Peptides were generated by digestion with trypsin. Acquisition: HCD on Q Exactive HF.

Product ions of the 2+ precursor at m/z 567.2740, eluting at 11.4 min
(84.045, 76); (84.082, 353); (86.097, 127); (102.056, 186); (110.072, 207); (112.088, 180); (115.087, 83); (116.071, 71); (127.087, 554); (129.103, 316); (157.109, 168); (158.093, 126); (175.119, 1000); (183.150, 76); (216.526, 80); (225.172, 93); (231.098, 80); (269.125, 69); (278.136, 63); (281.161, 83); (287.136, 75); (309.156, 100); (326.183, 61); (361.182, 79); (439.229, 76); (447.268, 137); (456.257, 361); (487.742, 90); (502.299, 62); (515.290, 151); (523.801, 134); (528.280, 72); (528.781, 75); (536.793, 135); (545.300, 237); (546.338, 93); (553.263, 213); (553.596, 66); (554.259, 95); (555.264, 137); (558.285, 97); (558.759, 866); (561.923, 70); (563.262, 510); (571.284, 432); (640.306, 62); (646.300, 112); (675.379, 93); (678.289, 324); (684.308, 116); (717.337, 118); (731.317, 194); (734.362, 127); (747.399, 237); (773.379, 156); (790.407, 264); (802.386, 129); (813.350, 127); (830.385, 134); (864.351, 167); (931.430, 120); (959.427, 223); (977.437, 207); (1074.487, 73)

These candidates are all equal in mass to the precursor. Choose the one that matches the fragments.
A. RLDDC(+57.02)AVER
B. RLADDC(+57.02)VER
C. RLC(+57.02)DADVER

It's B: RLADDC(+57.02)VER. b and y ions matched in the spectrum: 6 for A, 10 for B and 6 for C.

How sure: 99%
Peaks accounted for: 84.05 (Imm-E-H2O), 86.10 (Imm-L/I), 102.06 (Imm-E), 112.09 (Imm-R-NH3), 157.11 (y1-H2O), 158.09 (y1-NH3), 175.12 (y1), 287.14 (y2-NH3), 439.23 (b4-NH3), 456.26 (b4), 554.26 (b5-NH3), 558.76 (p-NH3^2), 563.26 (y4), 571.28 (b5), 678.29 (y5), 731.32 (b6), 802.39 (a7), 813.35 (b7-NH3), 830.39 (b7), 864.35 (y7), 931.43 (a8), 959.43 (b8), 977.44 (y8)